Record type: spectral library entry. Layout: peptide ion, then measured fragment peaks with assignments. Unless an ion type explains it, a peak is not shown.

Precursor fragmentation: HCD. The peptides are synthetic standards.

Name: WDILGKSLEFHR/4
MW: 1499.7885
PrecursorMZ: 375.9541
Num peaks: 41
110.071 12 imm(H)
120.081 39 imm(F)
143.118 3 internal LG-CO
156.593 12 y(2)++
158.093 4 y(1)-NH3
159.092 59 imm(W)
171.113 6 internal LG
173.128 31 internal SL-CO
175.119 45 y(1)
183.113 4 internal SL-H2O
186.124 39 internal GK
201.123 100 internal SL
229.118 10 internal DI
230.127 16 y(3)++
255.145 6 internal GKS-H2O
273.155 5 internal GKS
285.134 5 internal FH
285.643 9 y(4)-H2O++
294.168 4 y(2)-H2O
295.150 7 y(2)-NH3
299.207 5 internal LGK
302.114 9 b(2)
312.178 44 y(2)
330.166 3 internal SLE
351.189 4 y(5)++
385.700 3 y(6)-H2O++
386.242 8 internal LGKS
394.707 9 y(6)++
442.219 4 y(3)-NH3
450.242 4 y(7)-NH3++
458.753 13 y(7)++
459.247 58 y(3)
478.258 6 y(8)-H2O++
487.264 25 y(8)++
543.807 15 y(9)++
570.279 9 y(4)-H2O
588.289 52 y(4)
701.373 26 y(5)
770.393 11 y(6)-H2O
788.405 80 y(6)
973.522 6 y(8)
P(correct): 99%

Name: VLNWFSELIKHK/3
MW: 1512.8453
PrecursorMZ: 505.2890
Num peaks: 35
120.081 2 imm(F)
129.102 2 y(1)-H2O
147.113 3 y(1)
159.092 2 imm(W)
185.165 50 a(2)
213.160 22 b(2)
228.134 3 internal LN
266.160 2 y(2)-H2O
273.134 12 internal NW-CO
284.172 7 y(2)
301.129 9 internal NW
327.202 5 b(3)
412.267 4 y(3)
414.211 2 internal LNW
427.757 2 y(7)++
448.196 4 internal NWF
492.287 2 y(8)-H2O++
499.614 5 parent-NH3+++
501.292 10 y(8)++
525.350 3 y(4)
585.327 4 y(9)-H2O++
585.823 6 y(9)-NH3++
594.332 21 y(9)++
638.433 3 y(5)
642.845 21 y(10)-NH3++
651.353 100 y(10)++
698.889 5 y(11)-H2O++
699.386 7 y(11)-NH3++
707.895 36 y(11)++
767.478 2 y(6)
836.494 1 y(7)-H2O
837.475 1 y(7)-NH3
854.508 10 y(7)
983.568 1 y(8)-H2O
1001.578 12 y(8)
P(correct): 99%

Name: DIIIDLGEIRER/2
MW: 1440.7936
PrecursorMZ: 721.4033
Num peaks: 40
112.087 4 imm(R-NH3)
175.119 25 y(1)
199.180 12 internal II-CO
201.123 58 a(2)
227.175 8 internal II
229.118 71 b(2)
286.149 3 y(2)-H2O
300.155 2 internal LGE
304.161 6 y(2)
342.202 40 b(3)
380.208 4 y(6)++
428.239 2 y(7)-NH3++
436.751 100 y(7)++
443.235 3 y(3)-NH3
455.285 3 b(4)
494.265 7 y(8)++
550.806 13 y(9)++
556.321 7 y(4)-NH3
570.314 3 b(5)
573.346 10 y(4)
607.348 17 y(10)++
663.890 25 y(11)++
685.365 4 y(5)-NH3
702.388 2 y(5)
712.398 3 parent-H2O++
712.896 6 parent-NH3++
742.383 17 y(6)-NH3
759.410 12 y(6)
855.468 13 y(7)-NH3
872.494 13 y(7)
969.507 3 y(8)-H2O
970.495 21 y(8)-NH3
987.521 14 y(8)
1082.602 2 y(9)-H2O
1083.580 16 y(9)-NH3
1100.604 11 y(9)
1196.663 4 y(10)-NH3
1213.691 3 y(10)
1239.695 4 a(11)
1267.688 3 b(11)
P(correct): 99%

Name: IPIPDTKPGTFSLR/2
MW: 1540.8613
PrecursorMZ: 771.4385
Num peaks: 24
175.119 10 y(1)
183.149 31 a(2)
211.144 66 b(2)
213.087 6 internal PD
230.150 9 internal TK
306.217 3 b(3)-H2O
314.135 13 internal PDT
324.227 12 b(3)
389.221 3 y(7)++
442.230 16 internal PDTK
453.266 3 y(8)++
503.791 10 y(9)++
600.822 8 y(11)-H2O++
609.827 96 y(11)++
666.377 9 y(12)++
714.900 11 y(13)++
762.423 4 parent-H2O++
777.426 79 y(7)
905.513 6 y(8)
1006.566 18 y(9)
1121.590 10 y(10)
1201.625 5 y(11)-NH3
1218.648 100 y(11)
1331.738 17 y(12)
P(correct): 99%